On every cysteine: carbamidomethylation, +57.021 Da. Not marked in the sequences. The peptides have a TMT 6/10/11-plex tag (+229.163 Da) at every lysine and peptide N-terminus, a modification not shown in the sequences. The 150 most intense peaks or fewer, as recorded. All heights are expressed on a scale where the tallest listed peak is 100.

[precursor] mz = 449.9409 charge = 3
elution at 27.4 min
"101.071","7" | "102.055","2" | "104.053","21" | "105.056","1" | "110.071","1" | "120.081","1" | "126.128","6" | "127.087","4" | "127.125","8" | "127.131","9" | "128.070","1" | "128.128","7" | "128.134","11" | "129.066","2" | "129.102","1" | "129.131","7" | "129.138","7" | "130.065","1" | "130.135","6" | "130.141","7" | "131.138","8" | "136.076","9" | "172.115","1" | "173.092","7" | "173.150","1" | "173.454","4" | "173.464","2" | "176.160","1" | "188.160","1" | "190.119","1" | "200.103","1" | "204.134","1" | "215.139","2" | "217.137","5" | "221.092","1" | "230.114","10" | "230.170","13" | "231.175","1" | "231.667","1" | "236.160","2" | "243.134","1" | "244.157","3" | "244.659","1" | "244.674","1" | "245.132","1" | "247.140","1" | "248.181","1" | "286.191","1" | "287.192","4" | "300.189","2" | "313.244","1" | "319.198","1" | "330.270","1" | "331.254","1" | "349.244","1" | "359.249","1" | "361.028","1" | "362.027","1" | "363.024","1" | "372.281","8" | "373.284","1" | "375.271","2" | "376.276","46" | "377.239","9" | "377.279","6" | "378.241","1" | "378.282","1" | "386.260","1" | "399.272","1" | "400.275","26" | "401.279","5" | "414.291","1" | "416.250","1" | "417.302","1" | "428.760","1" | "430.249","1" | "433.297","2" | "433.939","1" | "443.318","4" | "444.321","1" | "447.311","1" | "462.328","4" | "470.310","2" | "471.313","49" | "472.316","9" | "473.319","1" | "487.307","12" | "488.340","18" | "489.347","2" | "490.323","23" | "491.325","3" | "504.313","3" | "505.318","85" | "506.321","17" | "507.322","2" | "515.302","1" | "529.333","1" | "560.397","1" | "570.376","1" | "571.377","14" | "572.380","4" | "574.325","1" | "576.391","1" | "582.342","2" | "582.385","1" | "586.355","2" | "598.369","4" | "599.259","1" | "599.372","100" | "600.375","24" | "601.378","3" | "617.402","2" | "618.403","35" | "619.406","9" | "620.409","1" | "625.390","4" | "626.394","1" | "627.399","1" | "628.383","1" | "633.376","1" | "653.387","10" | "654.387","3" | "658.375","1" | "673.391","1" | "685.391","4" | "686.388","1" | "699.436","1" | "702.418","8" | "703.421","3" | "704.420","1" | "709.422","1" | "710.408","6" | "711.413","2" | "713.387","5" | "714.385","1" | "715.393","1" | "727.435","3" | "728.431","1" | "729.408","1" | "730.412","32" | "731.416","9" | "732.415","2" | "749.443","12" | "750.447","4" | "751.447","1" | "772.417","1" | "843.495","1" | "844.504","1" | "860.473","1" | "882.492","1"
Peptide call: GIAQMLEK, high
Error: +0.8 ppm
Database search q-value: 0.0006
Organism: Homo sapiens
Measured neutral mass: 1346.801 Da
Residues the ladder does not order: none
Peak identities: 101.071 imm. Q | 102.055 imm. E | 104.053 imm. M | 105.056 imm. M iso1 | 126.128 reporter | 127.125 reporter | 127.131 reporter | 128.128 reporter | 128.134 reporter | 129.131 reporter | 129.138 reporter | 130.135 reporter | 130.141 reporter | 131.138 reporter | 200.103 internal AQ | 215.139 internal LE-CO | 217.137 internal ML-CO | 230.170 intact tag | 231.175 intact tag iso1 | 243.134 internal LE | 244.157 y2-H2O^2 | 244.659 y2-H2O^2 iso1 | 245.132 internal ML | 287.192 b1 | 359.249 y1-NH3 | 372.281 a2 | 373.284 a2 iso1 | 376.276 y1 | 377.279 y1 iso1 | 378.282 y1 iso2 | 400.275 b2 | 401.279 b2 iso1 | 430.249 y5-H2O^2 | 443.318 a3 | 444.321 a3 iso1 | 471.313 b3 | 472.316 b3 iso1 | 473.319 b3 iso2 | 487.307 y2-H2O | 505.318 y2 | 506.321 y2 iso1 | 507.322 y2 iso2 | 571.377 a4 | 572.380 a4 iso1 | 582.342 b4-NH3 | 599.372 b4 | 600.375 b4 iso1 | 601.378 b4 iso2 | 618.403 y3 | 619.406 y3 iso1 | 620.409 y3 iso2 | 702.418 a5 | 703.421 a5 iso1 | 704.420 a5 iso2 | 713.387 b5-NH3 | 714.385 b5-NH3 iso1 | 715.393 b5-NH3 iso2 | 730.412 b5 | 731.416 b5 iso1 | 732.415 b5 iso2 | 749.443 y4 | 750.447 y4 iso1 | 751.447 y4 iso2 | 843.495 b6 | 844.504 b6 iso1 | 860.473 y5-NH3

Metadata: Taxonomy: Homo sapiens. Sample conditions: material: sperm from semen; clinical group: normal. Digestion was done with trypsin. The instrument was Orbitrap Fusion, and the fragmentation method was HCD.